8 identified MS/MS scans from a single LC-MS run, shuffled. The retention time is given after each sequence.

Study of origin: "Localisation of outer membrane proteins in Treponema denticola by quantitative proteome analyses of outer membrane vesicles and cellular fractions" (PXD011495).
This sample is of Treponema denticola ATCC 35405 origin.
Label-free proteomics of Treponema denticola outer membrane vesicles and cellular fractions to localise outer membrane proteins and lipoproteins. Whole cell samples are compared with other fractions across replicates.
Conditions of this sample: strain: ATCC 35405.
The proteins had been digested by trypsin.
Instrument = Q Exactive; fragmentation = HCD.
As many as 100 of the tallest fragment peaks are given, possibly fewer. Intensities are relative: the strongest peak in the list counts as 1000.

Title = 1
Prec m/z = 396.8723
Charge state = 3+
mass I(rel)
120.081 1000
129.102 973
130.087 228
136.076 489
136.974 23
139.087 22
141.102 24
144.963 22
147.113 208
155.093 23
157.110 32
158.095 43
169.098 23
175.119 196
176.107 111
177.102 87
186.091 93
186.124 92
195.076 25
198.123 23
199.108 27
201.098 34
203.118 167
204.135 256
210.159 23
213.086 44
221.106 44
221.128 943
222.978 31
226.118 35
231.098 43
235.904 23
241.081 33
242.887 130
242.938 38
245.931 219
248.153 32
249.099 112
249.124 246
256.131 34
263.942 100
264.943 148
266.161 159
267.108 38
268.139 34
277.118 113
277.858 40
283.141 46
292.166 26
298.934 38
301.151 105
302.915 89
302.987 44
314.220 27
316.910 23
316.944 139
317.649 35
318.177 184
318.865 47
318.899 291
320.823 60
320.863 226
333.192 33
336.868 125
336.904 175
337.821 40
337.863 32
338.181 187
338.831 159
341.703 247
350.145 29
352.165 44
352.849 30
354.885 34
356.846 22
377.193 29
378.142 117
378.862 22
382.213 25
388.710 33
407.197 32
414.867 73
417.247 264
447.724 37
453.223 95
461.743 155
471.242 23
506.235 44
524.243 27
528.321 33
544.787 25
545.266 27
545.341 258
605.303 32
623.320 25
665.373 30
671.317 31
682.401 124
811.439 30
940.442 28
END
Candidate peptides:
1. TFEEHKVNGK (0.99)
Fragment annotation: 120.081 (immonium F); 129.102 (y(1)-H2O); 221.128 (a(2)); 417.247 (y(4)); 545.341 (y(5)); 204.135 (y(2)); 341.703 (y(6)++); 249.124 (b(2)); 130.087 (y(1)-NH3); 147.113 (y(1)); 318.177 (y(3)); 461.743 (y(8)-H2O++); 682.401 (y(6)); 301.151 (y(3)-NH3); 186.124 (y(2)-H2O); 333.192 (y(6)-NH3++); 665.373 (y(6)-NH3); 811.439 (y(7))
RT (min): 20.1

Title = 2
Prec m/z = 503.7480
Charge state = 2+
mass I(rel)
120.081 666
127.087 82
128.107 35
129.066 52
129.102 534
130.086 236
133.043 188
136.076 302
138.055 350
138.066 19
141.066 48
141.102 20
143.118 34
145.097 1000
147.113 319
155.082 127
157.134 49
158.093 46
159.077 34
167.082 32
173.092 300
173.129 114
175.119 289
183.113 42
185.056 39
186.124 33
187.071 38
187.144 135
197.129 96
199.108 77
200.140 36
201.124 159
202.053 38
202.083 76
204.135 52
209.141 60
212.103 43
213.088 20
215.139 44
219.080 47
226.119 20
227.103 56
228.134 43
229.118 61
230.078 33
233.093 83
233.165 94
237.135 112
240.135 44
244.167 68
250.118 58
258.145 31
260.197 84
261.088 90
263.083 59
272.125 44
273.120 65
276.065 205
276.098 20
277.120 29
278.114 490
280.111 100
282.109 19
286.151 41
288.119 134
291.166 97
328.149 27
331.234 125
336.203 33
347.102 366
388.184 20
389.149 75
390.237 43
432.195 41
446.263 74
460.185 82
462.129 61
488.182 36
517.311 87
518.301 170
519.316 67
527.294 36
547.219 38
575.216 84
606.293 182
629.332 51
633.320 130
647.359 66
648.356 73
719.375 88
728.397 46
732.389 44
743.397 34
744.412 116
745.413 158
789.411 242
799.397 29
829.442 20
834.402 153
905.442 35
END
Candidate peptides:
1. TADIC[Carbamidomethyl]DALK (0.99)
Fragment annotation: 145.097 (a(2)); 129.102 (y(1)-H2O); 347.102 (int C[Carbamidomethyl]DA); 147.113 (y(1)); 173.092 (b(2)); 130.086 (y(1)-NH3); 133.043 (immonium C(cam)); 606.293 (y(5)); 834.402 (y(7)); 288.119 (b(3)); 155.082 (b(2)-H2O); 331.234 (y(3)); 719.375 (y(6)); 260.197 (y(2)); 460.185 (int ADIC[Carbamidomethyl]); 389.149 (int DIC[Carbamidomethyl]); 446.263 (y(4)); 905.442 (y(8))
RT (min): 46.0

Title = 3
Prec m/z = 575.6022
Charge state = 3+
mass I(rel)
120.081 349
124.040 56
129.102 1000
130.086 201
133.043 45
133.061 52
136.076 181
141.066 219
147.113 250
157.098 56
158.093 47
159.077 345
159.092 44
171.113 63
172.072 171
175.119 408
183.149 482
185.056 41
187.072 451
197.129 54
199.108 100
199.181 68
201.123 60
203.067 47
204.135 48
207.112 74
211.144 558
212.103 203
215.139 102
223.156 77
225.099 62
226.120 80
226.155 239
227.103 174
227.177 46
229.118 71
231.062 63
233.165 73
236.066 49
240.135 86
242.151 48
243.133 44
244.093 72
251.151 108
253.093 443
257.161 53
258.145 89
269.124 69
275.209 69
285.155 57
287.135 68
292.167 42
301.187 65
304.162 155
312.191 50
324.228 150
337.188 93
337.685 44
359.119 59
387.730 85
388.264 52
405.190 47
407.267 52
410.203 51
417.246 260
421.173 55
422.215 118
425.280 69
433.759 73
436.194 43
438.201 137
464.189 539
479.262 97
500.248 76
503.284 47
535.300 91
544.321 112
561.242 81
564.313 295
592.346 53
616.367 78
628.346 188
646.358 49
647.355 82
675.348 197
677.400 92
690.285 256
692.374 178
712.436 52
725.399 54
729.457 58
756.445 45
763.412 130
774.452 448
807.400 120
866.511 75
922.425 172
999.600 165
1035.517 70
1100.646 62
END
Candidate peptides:
1. DHPNPEIDDQFIER (0.99)
Fragment annotation: 464.189 (b(4)); 253.093 (b(2)); 175.119 (y(1)); 120.081 (immonium F); 564.313 (y(4)); 417.246 (y(3)); 690.285 (b(6)); 675.348 (y(5)-NH3); 692.374 (y(5)); 922.425 (y(7)); 304.162 (y(2)); 438.201 (int PNPE); 807.400 (y(6)); 561.242 (b(5)); 1035.517 (y(8)); 287.135 (y(2)-NH3); 225.099 (a(2)); 359.119 (int DDQ); 158.093 (y(1)-NH3); 337.685 (y(5)-H2O++); 436.194 (a(4))
Likely interfering peptide: NGIHIIDLQK (2+, m/z 575.83): 147.113 (y(1)); 172.072 (b(2)); 285.155 (b(3)); 422.215 (b(4)); 503.284 (y(4)); 535.300 (b(5)); 616.367 (y(5)); 763.412 (b(7)); 866.511 (y(7))
RT (min): 53.4

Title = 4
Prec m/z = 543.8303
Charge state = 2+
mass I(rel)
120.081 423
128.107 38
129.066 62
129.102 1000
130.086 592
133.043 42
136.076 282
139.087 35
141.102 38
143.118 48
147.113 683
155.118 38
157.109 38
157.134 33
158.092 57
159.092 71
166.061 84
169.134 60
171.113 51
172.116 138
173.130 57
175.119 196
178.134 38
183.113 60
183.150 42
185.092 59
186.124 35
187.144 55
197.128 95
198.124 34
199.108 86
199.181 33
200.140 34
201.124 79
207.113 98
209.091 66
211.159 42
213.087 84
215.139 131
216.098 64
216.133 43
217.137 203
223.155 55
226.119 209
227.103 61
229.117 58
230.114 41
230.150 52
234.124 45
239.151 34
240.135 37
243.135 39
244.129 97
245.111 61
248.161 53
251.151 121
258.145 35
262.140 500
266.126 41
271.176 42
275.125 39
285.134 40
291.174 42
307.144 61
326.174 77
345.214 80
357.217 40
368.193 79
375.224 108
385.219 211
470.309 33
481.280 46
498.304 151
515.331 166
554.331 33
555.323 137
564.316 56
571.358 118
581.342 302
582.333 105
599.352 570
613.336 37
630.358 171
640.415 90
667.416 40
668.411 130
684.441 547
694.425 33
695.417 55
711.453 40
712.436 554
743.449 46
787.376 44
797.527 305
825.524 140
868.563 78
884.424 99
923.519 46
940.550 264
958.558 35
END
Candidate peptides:
1. RVEITILDK (0.99)
Fragment annotation: 129.102 (y(1)-H2O); 147.113 (y(1)); 130.086 (y(1)-NH3); 599.352 (b(5)); 712.436 (b(6)); 684.441 (a(6)); 262.140 (y(2)); 797.527 (a(7)); 581.342 (b(5)-H2O); 940.550 (b(8)); 385.219 (b(3)); 498.304 (b(4)); 825.524 (b(7)); 215.139 (int IT); 571.358 (a(5)); 375.224 (y(3)); 244.129 (y(2)-H2O); 197.128 (int IT-H2O); 201.124 (int VE-CO); 368.193 (b(3)-NH3); 245.111 (y(2)-NH3); 229.117 (int VE); 187.144 (int IT-CO); 923.519 (b(8)-NH3); 481.280 (b(4)-NH3); 291.174 (b(5)-H2O++); 357.217 (y(3)-H2O); 243.135 (int EI); 239.151 (b(2)-NH3); 694.425 (b(6)-H2O); 470.309 (a(4))
RT (min): 51.9

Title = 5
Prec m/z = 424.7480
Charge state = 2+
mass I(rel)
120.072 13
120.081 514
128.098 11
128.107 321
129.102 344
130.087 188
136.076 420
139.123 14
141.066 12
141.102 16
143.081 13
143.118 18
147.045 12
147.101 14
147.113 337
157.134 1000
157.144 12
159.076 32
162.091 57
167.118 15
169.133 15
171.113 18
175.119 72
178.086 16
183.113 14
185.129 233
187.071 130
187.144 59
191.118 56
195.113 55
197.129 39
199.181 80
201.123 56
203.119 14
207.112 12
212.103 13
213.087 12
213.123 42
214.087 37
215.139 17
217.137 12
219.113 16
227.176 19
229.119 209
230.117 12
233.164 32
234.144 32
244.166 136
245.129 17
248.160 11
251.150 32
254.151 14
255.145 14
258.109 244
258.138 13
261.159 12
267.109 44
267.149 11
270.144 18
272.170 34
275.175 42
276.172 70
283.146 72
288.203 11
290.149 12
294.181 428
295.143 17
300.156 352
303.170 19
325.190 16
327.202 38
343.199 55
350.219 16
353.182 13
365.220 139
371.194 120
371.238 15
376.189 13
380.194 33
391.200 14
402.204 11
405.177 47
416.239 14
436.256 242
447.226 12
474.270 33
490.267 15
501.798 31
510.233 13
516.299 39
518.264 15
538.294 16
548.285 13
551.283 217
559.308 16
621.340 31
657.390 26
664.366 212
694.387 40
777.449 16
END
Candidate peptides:
1. ALLDAAFK (0.99)
Fragment annotation: 157.134 (a(2)); 120.081 (immonium F); 294.181 (y(2)); 300.156 (int LDA); 129.102 (y(1)-H2O); 147.113 (y(1)); 258.109 (int DAA); 436.256 (y(4)); 185.129 (b(2)); 551.283 (y(5)); 664.366 (y(6)); 229.119 (int LD); 130.087 (y(1)-NH3); 365.220 (y(3)); 187.071 (int DA); 371.194 (int LDAA); 199.181 (int LL-CO); 276.172 (y(2)-H2O); 191.118 (int AF-CO); 201.123 (int LD-CO); 405.177 (int DAAF); 159.076 (int DA-CO); 227.176 (int LL); 777.449 (y(7)); 219.113 (int AF); 167.118 (b(2)-H2O); 416.239 (prec-NH3++); 143.081 (int AA); 290.149 (int AAF)
RT (min): 62.0

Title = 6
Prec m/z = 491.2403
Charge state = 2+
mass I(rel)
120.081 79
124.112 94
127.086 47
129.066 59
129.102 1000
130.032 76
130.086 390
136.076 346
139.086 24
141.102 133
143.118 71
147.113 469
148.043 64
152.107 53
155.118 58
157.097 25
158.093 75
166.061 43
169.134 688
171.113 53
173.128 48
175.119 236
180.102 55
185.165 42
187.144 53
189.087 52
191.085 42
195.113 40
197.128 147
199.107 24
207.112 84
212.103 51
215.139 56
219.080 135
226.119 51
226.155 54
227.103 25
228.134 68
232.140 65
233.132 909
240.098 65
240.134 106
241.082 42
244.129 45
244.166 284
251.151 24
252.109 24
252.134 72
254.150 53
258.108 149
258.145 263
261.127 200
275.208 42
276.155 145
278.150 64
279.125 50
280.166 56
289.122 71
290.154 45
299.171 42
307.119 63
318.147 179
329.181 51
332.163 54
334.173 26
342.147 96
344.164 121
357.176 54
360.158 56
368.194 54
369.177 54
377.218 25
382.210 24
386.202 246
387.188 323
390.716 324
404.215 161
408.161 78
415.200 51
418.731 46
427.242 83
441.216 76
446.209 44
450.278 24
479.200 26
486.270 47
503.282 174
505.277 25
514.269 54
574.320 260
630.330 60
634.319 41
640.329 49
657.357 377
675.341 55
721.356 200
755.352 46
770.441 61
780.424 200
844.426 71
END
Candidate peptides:
1. M[Oxidation]IM[Oxidation]AVQEK (0.99)
Fragment annotation: 129.102 (y(1)-H2O); 233.132 (a(2)); 147.113 (y(1)); 130.086 (y(1)-NH3); 657.357 (y(6)-CH4SO); 387.188 (y(3)-NH3); 258.145 (y(2)-H2O); 574.320 (y(5)); 386.202 (y(3)-H2O); 721.356 (y(6)); 261.127 (b(2)); 318.147 (int M[Oxidation]AV); 503.282 (y(4)); 404.215 (y(3)); 197.128 (b(2)-CH4SO); 276.155 (y(2)); 344.164 (b(3)-CH4SO); 408.161 (b(3)); 770.441 (y(7)-CH4SO); 357.176 (int VQE); 514.269 (b(5)-CH4SO); 332.163 (int IM[Oxidation]A); 415.200 (b(4)-CH4SO); 446.209 (int M[Oxidation]AVQ); 299.171 (int AVQ); 479.200 (b(4))
RT (min): 24.4

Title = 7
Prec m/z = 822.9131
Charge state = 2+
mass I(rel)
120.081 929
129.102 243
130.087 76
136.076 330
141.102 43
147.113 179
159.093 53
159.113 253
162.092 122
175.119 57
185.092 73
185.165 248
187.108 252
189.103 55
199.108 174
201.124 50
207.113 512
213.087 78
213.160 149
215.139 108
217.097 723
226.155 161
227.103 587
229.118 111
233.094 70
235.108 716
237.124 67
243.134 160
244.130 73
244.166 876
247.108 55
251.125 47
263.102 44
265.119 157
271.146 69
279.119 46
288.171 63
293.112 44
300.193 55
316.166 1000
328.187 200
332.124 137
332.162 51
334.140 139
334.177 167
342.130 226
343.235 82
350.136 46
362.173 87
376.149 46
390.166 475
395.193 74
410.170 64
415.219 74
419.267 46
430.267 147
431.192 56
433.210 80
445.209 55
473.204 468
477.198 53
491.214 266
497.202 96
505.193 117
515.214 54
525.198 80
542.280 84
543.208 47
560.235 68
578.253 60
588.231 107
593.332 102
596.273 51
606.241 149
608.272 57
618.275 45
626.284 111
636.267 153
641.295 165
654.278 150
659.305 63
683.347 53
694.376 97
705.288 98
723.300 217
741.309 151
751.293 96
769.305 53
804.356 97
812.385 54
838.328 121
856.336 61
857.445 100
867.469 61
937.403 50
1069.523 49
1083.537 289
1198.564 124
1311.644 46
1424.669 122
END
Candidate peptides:
1. FSVLDPEYTYSVPK (0.99)
Fragment annotation: 316.166 (b(3)-H2O); 120.081 (immonium F); 244.166 (y(2)); 217.097 (b(2)-H2O); 235.108 (b(2)); 227.103 (int PE); 207.113 (a(2)); 390.166 (int PEY); 136.076 (immonium Y); 1083.537 (y(9)); 491.214 (int PEYT); 159.113 (int SV-CO); 187.108 (int SV); 185.165 (int VL-CO); 129.102 (y(1)-H2O); 342.130 (int DPE); 328.187 (int VLD); 147.113 (y(1)); 199.108 (int PE-CO); 334.177 (b(3)); 226.155 (y(2)-H2O); 265.119 (int YT); 741.309 (int PEYTYS); 654.278 (int PEYTY); 213.160 (int VL); 430.267 (y(4)); 1198.564 (y(10)); 505.193 (int DPEY); 229.118 (int LD); 593.332 (y(5)); 857.445 (y(7)); 694.376 (y(6)); 343.235 (y(3)); 213.087 (int DP); 130.087 (y(1)-NH3); 415.219 (int SVLD); 185.092 (int DP-CO); 237.124 (int YT-CO); 300.193 (int SVL); 247.108 (int YT-H2O); 515.214 (int YTYS); 201.124 (int LD-CO); 1311.644 (y(11)); 293.112 (int EY)
RT (min): 75.2

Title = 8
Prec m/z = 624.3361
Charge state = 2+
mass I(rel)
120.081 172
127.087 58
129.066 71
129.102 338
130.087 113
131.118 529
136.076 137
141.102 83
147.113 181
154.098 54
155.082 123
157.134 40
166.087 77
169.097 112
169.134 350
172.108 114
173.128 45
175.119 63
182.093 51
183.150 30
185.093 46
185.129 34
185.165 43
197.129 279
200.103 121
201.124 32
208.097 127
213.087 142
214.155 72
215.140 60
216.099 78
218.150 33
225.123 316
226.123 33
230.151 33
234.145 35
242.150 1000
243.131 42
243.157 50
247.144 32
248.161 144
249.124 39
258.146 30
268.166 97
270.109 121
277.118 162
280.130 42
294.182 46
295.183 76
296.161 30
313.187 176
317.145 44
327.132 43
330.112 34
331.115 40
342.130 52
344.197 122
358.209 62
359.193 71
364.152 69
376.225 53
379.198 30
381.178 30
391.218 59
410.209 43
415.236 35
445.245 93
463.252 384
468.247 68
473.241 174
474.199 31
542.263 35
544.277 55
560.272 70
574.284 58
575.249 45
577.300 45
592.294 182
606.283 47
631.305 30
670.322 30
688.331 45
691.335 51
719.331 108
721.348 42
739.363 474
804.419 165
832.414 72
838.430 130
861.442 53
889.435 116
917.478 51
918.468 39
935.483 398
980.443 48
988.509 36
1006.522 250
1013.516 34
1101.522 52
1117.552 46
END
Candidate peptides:
1. IQAPVFESQTK (0.99)
Fragment annotation: 242.150 (b(2)); 739.363 (y(6)); 935.483 (y(8)); 463.252 (y(4)); 169.134 (int PV-CO); 129.102 (y(1)-H2O); 225.123 (b(2)-NH3); 197.129 (int PV); 1006.522 (y(9)); 592.294 (y(5)); 147.113 (y(1)); 313.187 (b(3)); 473.241 (int PVFE); 120.081 (immonium F); 277.118 (int FE); 248.161 (y(2)); 838.430 (y(7)); 344.197 (int PVF); 200.103 (int QA); 172.108 (int QA-CO); 130.087 (y(1)-NH3); 169.097 (int AP); 268.166 (int APV); 445.245 (y(4)-H2O); 141.102 (int AP-CO); 216.099 (int SQ); 214.155 (a(2)); 359.193 (y(3)-NH3); 560.272 (int PVFES); 364.152 (int FES); 468.247 (y(8)++); 358.209 (y(3)-H2O); 574.284 (y(5)-H2O); 917.478 (y(8)-H2O); 1117.552 (y(10)-NH3); 688.331 (int PVFESQ); 317.145 (int SQT); 721.348 (y(6)-H2O); 249.124 (int FE-CO); 988.509 (y(9)-H2O); 415.236 (int APVF); 230.151 (y(2)-H2O); 247.144 (int VF); 296.161 (b(3)-NH3)
RT (min): 48.2